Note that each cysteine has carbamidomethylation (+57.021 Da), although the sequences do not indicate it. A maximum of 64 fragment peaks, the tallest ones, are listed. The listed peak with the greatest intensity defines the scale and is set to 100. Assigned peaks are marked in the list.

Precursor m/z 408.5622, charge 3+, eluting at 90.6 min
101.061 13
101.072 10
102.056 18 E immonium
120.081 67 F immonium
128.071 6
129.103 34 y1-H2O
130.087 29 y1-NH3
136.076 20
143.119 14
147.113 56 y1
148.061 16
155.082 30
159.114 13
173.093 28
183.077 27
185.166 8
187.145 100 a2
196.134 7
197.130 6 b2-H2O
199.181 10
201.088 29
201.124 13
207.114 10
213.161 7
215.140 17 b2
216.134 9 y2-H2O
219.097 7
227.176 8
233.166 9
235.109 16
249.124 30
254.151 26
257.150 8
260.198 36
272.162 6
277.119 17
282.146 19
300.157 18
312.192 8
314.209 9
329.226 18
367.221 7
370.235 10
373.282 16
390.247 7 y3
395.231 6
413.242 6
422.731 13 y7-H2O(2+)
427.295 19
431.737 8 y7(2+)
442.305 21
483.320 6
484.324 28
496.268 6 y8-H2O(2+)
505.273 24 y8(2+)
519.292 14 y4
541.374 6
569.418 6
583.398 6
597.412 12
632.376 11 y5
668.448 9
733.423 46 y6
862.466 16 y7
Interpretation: TLFETIERSK
Confidence in the match: very strong, 99%
Runners-up: none in contention
Molecular formula: C54H90N14O18 | Theoretical neutral mass: 1222.6558 Da | Intensity explained: 42% | Cleavages seen: 7 of 9 | Source protein: Dimethyladenosine transferase 2, mitochondrial (TFB2M, Q9H5Q4) | Precursor neutral mass: 1222.665 Da | Order not shown by the fragments: T1-L2, R8-S9

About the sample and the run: Sample origin: Homo sapiens. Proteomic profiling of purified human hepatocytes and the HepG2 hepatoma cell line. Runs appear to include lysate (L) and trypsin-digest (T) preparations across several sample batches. Sample details: method: Q Exactive, LC-MS/MS. The protease used was trypsin. MS2 fragmentation method: HCD.